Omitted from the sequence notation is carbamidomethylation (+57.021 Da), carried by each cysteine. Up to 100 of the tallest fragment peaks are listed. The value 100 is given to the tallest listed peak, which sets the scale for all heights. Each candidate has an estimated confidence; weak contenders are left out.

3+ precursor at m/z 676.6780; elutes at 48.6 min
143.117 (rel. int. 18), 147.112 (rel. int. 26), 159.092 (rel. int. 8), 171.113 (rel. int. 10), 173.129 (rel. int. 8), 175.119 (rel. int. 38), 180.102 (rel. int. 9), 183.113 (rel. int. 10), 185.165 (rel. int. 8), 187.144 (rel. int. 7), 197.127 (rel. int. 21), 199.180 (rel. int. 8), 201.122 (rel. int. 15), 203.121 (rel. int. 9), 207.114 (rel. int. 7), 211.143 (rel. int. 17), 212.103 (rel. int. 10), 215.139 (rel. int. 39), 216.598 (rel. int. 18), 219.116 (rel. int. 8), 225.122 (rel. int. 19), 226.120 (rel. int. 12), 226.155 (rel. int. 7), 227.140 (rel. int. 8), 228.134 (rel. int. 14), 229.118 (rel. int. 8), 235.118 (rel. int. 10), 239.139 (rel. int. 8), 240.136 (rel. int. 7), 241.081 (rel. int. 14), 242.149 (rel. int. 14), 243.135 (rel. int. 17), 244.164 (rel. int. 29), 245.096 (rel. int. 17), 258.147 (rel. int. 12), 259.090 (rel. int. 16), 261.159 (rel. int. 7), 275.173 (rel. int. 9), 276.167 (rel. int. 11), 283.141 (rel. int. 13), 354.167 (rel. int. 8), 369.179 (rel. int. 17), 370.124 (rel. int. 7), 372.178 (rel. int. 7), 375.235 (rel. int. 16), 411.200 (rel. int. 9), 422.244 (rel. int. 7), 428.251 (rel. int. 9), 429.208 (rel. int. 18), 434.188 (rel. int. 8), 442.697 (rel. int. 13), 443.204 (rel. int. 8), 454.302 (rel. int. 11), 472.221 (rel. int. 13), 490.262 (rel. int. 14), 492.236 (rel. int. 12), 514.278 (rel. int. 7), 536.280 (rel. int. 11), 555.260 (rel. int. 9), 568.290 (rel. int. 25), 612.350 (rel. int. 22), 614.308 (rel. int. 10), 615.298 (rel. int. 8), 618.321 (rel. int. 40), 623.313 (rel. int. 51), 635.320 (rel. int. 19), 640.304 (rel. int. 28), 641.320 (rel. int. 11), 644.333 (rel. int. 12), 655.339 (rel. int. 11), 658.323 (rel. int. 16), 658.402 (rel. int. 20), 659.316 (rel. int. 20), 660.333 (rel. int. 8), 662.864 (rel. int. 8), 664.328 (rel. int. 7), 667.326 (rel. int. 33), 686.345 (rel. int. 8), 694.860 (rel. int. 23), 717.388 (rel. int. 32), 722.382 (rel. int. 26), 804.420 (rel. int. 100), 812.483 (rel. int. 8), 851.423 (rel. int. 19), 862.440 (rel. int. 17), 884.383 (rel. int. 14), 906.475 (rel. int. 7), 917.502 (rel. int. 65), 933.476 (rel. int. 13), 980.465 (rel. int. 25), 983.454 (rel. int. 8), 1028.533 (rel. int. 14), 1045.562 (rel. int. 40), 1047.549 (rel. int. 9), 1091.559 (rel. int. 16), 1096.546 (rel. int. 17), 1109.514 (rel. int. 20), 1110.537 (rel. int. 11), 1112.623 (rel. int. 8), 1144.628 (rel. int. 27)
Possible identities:
1. GNKEPNPM(ox)VQLSVQDVTR [0.99]
Elemental formula: C84H142N26O30S
Calculated monoisotopic mass: 2027.0106 Da
Precursor mass error: +0.8 ppm
Share of listed intensity explained: 39%
From protein: Extended synaptotagmin-1 (Esyt1, Q3U7R1)
Organism: Mus musculus
Order not fixed by the main ion series: G1-E4, P5-N6
Assignments:
804.420	y7
917.502	y8
618.321	y5
1045.562	y9
175.119	y1
717.388	y6
640.304	b6
1144.628	y10
694.860	y12²⁺
429.208	b4
369.179	b7²⁺
375.235	y3
1028.533	y9-NH3
884.383	b8
490.262	y4
472.221	int. PM(ox)VQ
442.697	b8²⁺
283.141	b3-NH3
492.236	b9²⁺
276.167	y2
655.339	precursor-CH4SO³⁺
411.200	b4-H2O
428.251	int. VQLS
555.260	int. PNPM(ox)V
686.345	y12-NH3²⁺
434.188	b8-NH3²⁺
662.864	y12-CH4SO²⁺
983.454	b9
514.278	y9-H2O²⁺

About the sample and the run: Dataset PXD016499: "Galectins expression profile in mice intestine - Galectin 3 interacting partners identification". Sample source (organism): Mus musculus. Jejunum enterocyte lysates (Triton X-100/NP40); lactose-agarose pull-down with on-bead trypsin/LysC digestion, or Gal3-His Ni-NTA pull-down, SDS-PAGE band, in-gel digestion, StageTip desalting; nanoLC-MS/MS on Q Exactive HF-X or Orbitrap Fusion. Sample conditions: strain: C57BL/6; material: jejunum enterocytes. Enzyme: trypsin. MS/MS fragmentation: HCD.